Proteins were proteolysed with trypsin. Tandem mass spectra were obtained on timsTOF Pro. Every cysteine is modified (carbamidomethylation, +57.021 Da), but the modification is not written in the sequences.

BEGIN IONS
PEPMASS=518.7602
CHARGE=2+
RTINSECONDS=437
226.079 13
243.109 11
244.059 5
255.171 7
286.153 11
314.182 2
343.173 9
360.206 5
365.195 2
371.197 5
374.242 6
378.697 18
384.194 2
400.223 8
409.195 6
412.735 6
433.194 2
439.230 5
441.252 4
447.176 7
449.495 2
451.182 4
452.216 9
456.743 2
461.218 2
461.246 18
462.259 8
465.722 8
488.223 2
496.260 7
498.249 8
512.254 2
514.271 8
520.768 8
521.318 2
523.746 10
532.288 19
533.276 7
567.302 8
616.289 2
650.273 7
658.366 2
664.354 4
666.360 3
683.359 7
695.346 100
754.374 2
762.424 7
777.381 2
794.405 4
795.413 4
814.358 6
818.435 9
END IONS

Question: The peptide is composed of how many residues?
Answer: Length: 10 residues.

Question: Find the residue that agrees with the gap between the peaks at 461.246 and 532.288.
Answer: Here the gap is 71.042, a match for alanine (A) with its residue mass of 71.037.

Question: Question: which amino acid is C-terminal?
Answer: R, that is, arginine.

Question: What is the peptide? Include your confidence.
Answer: GGQVYATNAR
Conf.: confident

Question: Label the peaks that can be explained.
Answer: 360.206 -> y3+, 461.246 -> y4+, 532.288 -> y5+, 695.346 -> y6+, 794.405 -> y7+, 243.109 -> b3+, 343.173 -> y3-NH3+, 514.271 -> y5-H2O+, 777.381 -> y7-NH3+, 226.079 -> b3-NH3+, 488.223 -> b5-NH3+